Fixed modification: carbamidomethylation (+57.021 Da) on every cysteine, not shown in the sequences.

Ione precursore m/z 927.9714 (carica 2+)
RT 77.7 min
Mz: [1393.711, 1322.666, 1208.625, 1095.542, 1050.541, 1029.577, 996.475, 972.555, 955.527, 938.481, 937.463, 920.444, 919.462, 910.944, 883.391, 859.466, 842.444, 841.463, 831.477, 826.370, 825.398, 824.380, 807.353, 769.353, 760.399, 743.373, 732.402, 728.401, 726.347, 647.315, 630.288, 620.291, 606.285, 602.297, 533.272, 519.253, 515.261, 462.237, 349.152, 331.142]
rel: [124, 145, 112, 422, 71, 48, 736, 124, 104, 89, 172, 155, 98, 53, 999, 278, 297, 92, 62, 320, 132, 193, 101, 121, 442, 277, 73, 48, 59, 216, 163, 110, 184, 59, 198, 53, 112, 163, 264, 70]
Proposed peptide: NSFLANLVIGGYSTNER - likely
Neutral mass: 1853.928 Da
Explained peaks: y4 at 519.25, y5 at 606.29, y6 at 769.35, y7 at 826.37, y8 at 883.39, y9 at 996.48, y10 at 1095.54, y11 at 1208.63, y12 at 1322.67, y13 at 1393.71, b3 at 349.15, b4 at 462.24, b5 at 533.27, b6 at 647.32, b7 at 760.40, b8 at 859.47, b9 at 972.56, b10 at 1029.58, b3-18 at 331.14, b5-18 at 515.26, b6-17 at 630.29, b7-17 at 743.37, b8-18 at 841.46, b8-17 at 842.44, b9-17 at 955.53, a7 at 732.40, a8 at 831.48, parent-17^2 at 919.46

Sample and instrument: The sample comes from Adineta vaga. The sample: material: whole animal soluble protein extract. Cleavage enzyme: trypsin. The mass spectrometer used for acquisition was timsTOF Pro.